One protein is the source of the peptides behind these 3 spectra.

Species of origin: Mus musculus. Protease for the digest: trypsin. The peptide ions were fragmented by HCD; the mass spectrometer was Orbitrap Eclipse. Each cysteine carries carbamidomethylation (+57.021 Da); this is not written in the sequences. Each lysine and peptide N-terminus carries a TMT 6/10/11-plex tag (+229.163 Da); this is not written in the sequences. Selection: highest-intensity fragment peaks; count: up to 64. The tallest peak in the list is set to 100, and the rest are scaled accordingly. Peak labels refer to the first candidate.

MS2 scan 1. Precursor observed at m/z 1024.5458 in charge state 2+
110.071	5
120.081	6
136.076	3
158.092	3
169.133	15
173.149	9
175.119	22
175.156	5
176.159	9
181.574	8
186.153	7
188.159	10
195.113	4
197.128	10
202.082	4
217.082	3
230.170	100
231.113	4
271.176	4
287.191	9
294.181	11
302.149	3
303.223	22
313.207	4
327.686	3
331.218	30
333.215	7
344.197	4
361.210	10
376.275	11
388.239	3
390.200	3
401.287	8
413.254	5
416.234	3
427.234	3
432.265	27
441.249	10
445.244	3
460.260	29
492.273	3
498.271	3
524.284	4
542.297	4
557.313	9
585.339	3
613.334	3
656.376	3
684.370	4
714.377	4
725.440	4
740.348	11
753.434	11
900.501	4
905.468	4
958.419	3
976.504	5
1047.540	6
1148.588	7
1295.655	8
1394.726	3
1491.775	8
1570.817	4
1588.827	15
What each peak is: y1 +R (175.119), y3 +LI (401.287), y8 (905.468), y9 +A (976.504), y10 +A (1047.540), y11 +T (1148.588), y12 +F (1295.655), y13 +V (1394.726), y14 +P (1491.775), y15 +P (1588.827), b1 +T (331.218), b2 +E (460.260), b3 +P (557.313), b5 +PV (753.434), b6 +F (900.501), y1-NH3 (158.092), y2-NH3 (271.176), y6-NH3 (714.377), y15-H2O (1570.817), a1 (303.223), a2 (432.265), a5 (725.440), PV-CO internal (169.133), PP internal (195.113), PV internal (197.128), SN internal (202.082), SE internal (217.082), PPV internal (294.181), PVF internal (344.197), PPVF internal (441.249), PVFT internal (445.244), PPVFT internal (542.297), PPVFTA internal (613.334), F immonium (120.081), cleaved tag (230.170)
Likeliest peptide: TEPPVFTAASSNSELIR, almost certain

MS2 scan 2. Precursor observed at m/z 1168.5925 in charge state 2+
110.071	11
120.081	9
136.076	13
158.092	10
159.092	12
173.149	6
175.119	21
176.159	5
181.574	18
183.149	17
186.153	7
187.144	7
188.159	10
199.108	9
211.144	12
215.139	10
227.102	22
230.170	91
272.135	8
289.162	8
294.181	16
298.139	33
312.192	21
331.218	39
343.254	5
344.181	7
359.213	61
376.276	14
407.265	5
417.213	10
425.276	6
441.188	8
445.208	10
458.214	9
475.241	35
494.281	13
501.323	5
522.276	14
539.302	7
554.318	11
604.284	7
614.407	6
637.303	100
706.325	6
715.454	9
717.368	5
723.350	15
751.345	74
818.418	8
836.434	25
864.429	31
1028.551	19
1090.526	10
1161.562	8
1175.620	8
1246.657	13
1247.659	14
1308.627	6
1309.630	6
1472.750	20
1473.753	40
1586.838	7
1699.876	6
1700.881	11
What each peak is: y1 +R (175.119), y3 +GG (289.162), y4 +W (475.241), y5 +E (604.284), y6 +L (717.368), y7 +T (818.418), y9 +PI (1028.551), y10 +F (1175.620), y11 +A (1246.657), y13 +PE (1472.750), y15 +NL (1699.876), b1 +E (359.213), b2 +Y (522.276), b3 +D (637.303), b4 +N (751.345), b5 +L (864.429), b7 +PE (1090.526), b8 +A (1161.562), b9 +F (1308.627), y1-NH3 (158.092), y3-NH3 (272.135), y4-NH3 (458.214), a1 (331.218), a2 (494.281), a4 (723.350), a5 (836.434), LP-CO internal (183.149), IT-CO internal (187.144), PE-CO internal (199.108), LP internal (211.144), IT internal (215.139), PE internal (227.102), PIT-H2O internal (294.181), PEA internal (298.139), PIT internal (312.192), TLE internal (344.181), PITL internal (425.276), PEAF internal (445.208), PITLE internal (554.318), F immonium (120.081), Y immonium (136.076), W immonium (159.092), cleaved tag (230.170), y11 13C (1247.659), b9 13C (1309.630), y15 13C (1700.881)
Likeliest peptide: EYDNLPEAFPITLEWGGR, almost certain

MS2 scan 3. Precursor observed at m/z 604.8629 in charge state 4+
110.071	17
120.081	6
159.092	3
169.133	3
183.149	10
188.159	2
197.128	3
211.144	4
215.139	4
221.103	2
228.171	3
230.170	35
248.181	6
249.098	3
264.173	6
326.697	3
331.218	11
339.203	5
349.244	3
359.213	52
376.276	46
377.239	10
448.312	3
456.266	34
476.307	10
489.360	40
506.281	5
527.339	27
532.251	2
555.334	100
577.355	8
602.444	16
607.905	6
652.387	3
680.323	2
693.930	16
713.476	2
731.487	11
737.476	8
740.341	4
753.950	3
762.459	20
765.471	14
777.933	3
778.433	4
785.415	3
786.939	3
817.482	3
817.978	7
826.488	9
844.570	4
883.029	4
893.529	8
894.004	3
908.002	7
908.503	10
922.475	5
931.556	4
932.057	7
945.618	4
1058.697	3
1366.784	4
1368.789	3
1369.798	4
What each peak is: y1 +K (376.276), y2 +L (489.360), y3 +I (602.444), y4 +E (731.487), y5 +I (844.570), y6 +T (945.618), y7 +I (1058.697), y8++ +R (607.905), y10++ +GD (693.930), y11++ +H (762.459), y12++ +Q (826.488), y13++ +L (883.029), y14++ +P (931.556), b1 +E (359.213), b2 +P (456.266), b3 +V (555.334), b4 +P (652.387), b5 +L (765.471), b6 +Q (893.529), b12++ (786.939), b14++ +IE (908.002), y4-H2O (713.476), y11-NH3++ (753.950), y12-H2O++ (817.482), y12-NH3++ (817.978), b12-H2O++ (777.933), a1 (331.218), a3 (527.339), a5 (737.476), PV-CO internal (169.133), PL-CO internal (183.149), PV internal (197.128), PL internal (211.144), IT internal (215.139), PLQ internal (339.203), H immonium (110.071), cleaved tag (230.170), b12-H2O++ 13C (778.433), b14++ 13C (908.503), y14++ 13C (932.057)
Likeliest peptide: EPVPLQHGDRITIEILK, almost certain

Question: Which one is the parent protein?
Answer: Deubiquitinating protein VCPIP1 (Vcpip1, Q8CDG3).

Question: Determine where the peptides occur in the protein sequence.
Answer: EYDNLPEAFPITLEWGGR (583-600), EPVPLQHGDRITIEILK (835-851), TEPPVFTAASSNSELIR (1066-1082).

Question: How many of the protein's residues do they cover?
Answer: Sequence coverage: 52/1220 residues, 4%.